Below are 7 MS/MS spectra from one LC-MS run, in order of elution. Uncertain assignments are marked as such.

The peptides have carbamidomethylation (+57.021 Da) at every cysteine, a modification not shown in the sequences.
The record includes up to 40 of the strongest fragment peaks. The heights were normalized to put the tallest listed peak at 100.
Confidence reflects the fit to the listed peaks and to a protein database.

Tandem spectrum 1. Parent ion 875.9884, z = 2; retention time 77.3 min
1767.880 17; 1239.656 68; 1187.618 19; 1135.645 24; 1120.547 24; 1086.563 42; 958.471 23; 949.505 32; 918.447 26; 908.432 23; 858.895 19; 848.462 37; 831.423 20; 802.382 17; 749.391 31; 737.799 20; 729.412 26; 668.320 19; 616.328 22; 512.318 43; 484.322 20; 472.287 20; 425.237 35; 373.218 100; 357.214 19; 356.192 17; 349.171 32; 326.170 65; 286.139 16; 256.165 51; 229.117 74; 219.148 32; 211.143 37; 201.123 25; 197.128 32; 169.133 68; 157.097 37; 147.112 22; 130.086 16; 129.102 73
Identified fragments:
- y1 +K, 147.112
- y3 +SD, 349.171
- y6 +PAV, 616.328
- y7 +L, 729.412
- y13, 1239.656
- b5, 512.318
- b12, 1135.645
- y1-H2O, 129.102
- y1-NH3, 130.086
- a5, 484.322
Best candidate: KGVNLPGAAVDLPAVSDK
Confidence: 90%
Matched intensity: 26%; Measured neutral mass: 1749.962 Da; Residues whose order the peaks leave open: K1-L5, P6-D11, P13-V15, S16-D17
Likely also present: GVVEPVEVVDNGDQTHTVNYVPTR, charge 3, m/z 875.44; its peaks: b2 157.097, b3 256.165, y3 373.218, y4 472.287, y6 749.391, y7 848.462, y8 949.505, y9 1086.563, y10 1187.618

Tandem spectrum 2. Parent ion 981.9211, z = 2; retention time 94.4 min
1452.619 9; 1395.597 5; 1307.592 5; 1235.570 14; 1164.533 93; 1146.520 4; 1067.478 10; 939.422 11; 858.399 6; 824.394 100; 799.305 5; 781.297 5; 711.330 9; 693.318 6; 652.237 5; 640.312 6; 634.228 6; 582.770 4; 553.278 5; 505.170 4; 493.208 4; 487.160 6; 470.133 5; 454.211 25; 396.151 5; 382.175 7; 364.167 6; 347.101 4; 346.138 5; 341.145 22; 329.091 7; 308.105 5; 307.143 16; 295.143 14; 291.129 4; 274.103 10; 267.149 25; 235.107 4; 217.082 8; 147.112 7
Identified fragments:
- y1 +K, 147.112
- y2 +C, 307.143
- y3 +F, 454.211
- y4 +V, 553.278
- y5 +S, 640.312
- y7 +PS, 824.394
- y8 +D, 939.422
- y10 +GA, 1067.478
- y11 +P, 1164.533
- y11++, 582.770
- y12 +A, 1235.570
- y13 +C, 1395.597
- y14 +G, 1452.619
- b2 +FF, 295.143
- b3 +S, 382.175
- b7, 799.305
- y11-H2O, 1146.520
- b3-H2O, 364.167
- b4-H2O, 493.208
- b7-H2O, 781.297
- a2, 267.149
- int(SE), 217.082
- int(FS), 235.107
- int(SEG), 274.103
- int(FC), 308.105
- int(EGC-H2O), 329.091
- int(PGAD), 341.145
- int(EGC), 347.101
Best candidate: FFSEGCAPGADPSSVFCK
Confidence: 99%
Matched intensity: 87%; Measured neutral mass: 1961.828 Da; Residues whose order the peaks leave open: G9-A10, P12-S13

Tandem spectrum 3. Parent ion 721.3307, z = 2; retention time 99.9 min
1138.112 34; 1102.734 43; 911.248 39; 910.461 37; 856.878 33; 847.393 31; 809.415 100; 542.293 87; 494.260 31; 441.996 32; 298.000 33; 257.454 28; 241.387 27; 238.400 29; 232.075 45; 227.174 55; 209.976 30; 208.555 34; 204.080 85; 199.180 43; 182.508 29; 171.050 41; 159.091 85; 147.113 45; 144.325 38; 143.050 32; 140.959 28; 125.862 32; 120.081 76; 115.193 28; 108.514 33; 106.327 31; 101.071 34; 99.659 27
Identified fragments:
- y1 +K, 147.113
- y4 +FAE, 494.260
- y7 +PAF, 809.415
- y8 +T, 910.461
- b2 +CA, 232.075
- a2, 204.080
- immonium F, 120.081
- immonium W, 159.091
Best candidate: CAWNTPAFFAEK
Confidence: 90%
Matched intensity: 35%; Measured neutral mass: 1440.647 Da; Residues whose order the peaks leave open: C1-A2, W3-N4, P6-F8, F9-E11

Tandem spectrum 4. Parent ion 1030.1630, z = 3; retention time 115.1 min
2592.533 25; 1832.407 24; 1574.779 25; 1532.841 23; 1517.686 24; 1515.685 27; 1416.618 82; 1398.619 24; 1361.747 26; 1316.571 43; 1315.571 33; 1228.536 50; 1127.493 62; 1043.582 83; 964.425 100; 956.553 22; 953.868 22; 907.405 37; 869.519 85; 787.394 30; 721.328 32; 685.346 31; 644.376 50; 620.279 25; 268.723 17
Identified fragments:
- y5, 620.279
- y6 +T, 721.328
- y7 +W, 907.405
- y8 +G, 964.425
- y9 +Y, 1127.493
- y10 +T, 1228.536
- y11 +S, 1315.571
- y12 +T, 1416.618
- y13 +V, 1515.685
- b8, 869.519
- b9 +S, 956.553
- b10 +S, 1043.582
- b14++, 787.394
- y12-H2O, 1398.619
- y11 M+1, 1316.571
Best candidate: VTVSNRLVSSPCCIVTSTYGWTANMER
Confidence: 90%
Matched intensity: 73%; Measured neutral mass: 3087.467 Da; Residues whose order the peaks leave open: V1-V8, P11-I14, A23-R27

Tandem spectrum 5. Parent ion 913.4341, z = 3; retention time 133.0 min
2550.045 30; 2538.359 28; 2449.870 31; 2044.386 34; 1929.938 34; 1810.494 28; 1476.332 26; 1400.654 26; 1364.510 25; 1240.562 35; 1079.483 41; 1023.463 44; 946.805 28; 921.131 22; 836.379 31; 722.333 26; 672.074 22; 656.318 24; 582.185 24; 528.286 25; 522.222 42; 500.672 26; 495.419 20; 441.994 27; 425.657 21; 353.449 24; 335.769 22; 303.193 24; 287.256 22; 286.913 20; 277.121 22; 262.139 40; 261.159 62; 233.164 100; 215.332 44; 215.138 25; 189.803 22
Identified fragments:
- y2 +DK, 262.139
- y4 +ME, 522.222
- y6 +TV, 722.333
- y7 +N, 836.379
- y9 +GW, 1079.483
- y17++, 1023.463
- b2 +FL, 261.159
- b5-H2O, 528.286
- b12-H2O, 1400.654
- a2, 233.164
Best candidate: FLIDGFPRNEDNLQGWNTVMEDK
Confidence: 90%
Matched intensity: 38%; Measured neutral mass: 2737.280 Da; Residues whose order the peaks leave open: F1-L2, I3-F6, P7-Q14, G15-W16, T18-V19, M20-E21, D22-K23

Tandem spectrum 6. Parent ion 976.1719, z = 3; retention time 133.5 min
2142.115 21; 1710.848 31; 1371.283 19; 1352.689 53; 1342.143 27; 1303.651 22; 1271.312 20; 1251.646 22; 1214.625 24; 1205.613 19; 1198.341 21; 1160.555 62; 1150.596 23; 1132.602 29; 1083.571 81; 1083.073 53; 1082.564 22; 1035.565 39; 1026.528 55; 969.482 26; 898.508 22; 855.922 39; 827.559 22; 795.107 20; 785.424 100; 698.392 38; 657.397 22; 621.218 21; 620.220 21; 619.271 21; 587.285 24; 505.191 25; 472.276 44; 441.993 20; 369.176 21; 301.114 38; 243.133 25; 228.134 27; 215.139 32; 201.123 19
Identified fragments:
- y7, 698.392
- y8 +S, 785.424
- y9 +I, 898.508
- y10 +H, 1035.565
- y11 +D, 1150.596
- y12 +T, 1251.646
- y13 +T, 1352.689
- y17, 1710.848
- y17++, 855.922
- y19++ +NL, 969.482
- y21++ +LL, 1082.564
- b2 +SI, 201.123
- int(NDA), 301.114
- y21++ M+1, 1083.073
- y21++ M+2, 1083.571
Best candidate: SINDAYVLLNLGDSVTTDHISPAGNIAR
Confidence: 90%
Matched intensity: 48%; Measured neutral mass: 2925.494 Da; Residues whose order the peaks leave open: S1-I2, N3-V7, N10-L11, G12-V15, P22-R28

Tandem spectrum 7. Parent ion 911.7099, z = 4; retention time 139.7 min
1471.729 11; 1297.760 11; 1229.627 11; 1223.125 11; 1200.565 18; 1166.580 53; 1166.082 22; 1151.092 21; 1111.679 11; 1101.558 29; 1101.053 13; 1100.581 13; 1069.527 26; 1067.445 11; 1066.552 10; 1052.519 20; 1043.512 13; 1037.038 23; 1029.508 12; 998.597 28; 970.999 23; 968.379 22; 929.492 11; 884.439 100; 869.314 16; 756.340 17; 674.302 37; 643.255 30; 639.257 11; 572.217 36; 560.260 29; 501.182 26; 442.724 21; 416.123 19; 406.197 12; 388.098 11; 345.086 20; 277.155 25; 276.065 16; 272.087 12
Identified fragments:
- y4, 560.260
- y5 +N, 674.302
- y7 +PI, 884.439
- y7++, 442.724
- y9 +GQ, 1069.527
- y10 +M, 1200.565
- b22++, 1166.082
- b20-NH3++, 1043.512
- b22++ M+1, 1166.580
Best candidate: VFNGSGKPIDRGPSVLAEDYLDIMGQPINPQCR
Confidence: 60%
Measured neutral mass: 3642.810 Da

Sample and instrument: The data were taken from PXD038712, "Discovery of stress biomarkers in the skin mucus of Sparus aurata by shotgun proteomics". Origin (species): Sparus aurata. Experimental condition: material: skin mucus; treatment: hypoxia. Digestion was done with trypsin. Acquired on Q Exactive.